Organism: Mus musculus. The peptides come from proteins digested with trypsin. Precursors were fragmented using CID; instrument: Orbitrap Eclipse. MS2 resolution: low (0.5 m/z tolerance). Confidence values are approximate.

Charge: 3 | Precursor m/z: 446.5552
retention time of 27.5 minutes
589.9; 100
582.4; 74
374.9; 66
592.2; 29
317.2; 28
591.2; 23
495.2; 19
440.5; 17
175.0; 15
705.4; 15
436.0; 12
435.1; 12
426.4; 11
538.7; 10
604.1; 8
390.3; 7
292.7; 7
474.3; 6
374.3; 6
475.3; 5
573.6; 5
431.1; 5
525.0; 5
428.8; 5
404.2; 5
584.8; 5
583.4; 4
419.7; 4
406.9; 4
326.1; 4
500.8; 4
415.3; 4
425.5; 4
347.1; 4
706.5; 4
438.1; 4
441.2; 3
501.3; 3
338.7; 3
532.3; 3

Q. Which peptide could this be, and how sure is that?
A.
* [TMTpro]-RGDDWNDR - 98%

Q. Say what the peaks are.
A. 175.0 [y1] | 404.2 [y3] | 589.9 [y4] | 705.4 [y5] | 317.2 [b3++] | 374.9 [b4++] | 525.0 [b6++] | 582.4 [b7++] | 501.3 [b2-NH3] | 440.5 [prec-H2O+++] | 706.5 [y5 13C]

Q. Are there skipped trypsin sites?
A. No cut occurred after R1, so the count is 1.

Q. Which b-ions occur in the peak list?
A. b3, b4, b6 and b7.